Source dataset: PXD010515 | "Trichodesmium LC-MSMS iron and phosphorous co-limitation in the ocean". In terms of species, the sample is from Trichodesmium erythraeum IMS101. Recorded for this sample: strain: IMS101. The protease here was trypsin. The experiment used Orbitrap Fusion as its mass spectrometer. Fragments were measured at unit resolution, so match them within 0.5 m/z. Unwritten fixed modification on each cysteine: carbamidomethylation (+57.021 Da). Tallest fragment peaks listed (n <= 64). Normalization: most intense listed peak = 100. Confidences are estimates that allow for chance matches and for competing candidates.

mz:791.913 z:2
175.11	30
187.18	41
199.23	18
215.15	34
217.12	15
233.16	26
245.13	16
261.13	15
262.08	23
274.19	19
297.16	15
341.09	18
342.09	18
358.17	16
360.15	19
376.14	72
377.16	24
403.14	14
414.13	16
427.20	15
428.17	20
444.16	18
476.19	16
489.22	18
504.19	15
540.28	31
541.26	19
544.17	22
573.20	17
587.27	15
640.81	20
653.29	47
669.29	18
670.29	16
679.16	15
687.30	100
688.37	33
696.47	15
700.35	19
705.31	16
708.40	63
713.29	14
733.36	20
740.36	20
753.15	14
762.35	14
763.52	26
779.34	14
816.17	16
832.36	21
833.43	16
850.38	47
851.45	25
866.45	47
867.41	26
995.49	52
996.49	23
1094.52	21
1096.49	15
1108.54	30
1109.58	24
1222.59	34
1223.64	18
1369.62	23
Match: IFDLMIYPNESLK
Assignment confidence: firm
PTMs: none | Intensity explained: 31% | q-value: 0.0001 | Measured neutral mass: 1581.811 Da | Residues the ladder does not order: I1-F2, M5-I6, P8-N9, E10-K13
Annotation: 233.16 [a2], 261.13 [b2], 358.17 [b3-18], 376.14 [b3], 377.16 [b3 isotope], 476.19 [y4], 489.22 [b4], 573.20 [y5-17], 669.29 [y6-18], 687.30 [y6], 688.37 [y6 isotope], 733.36 [b6], 832.36 [y7-18], 850.38 [y7], 851.45 [y7 isotope], 1094.52 [y9]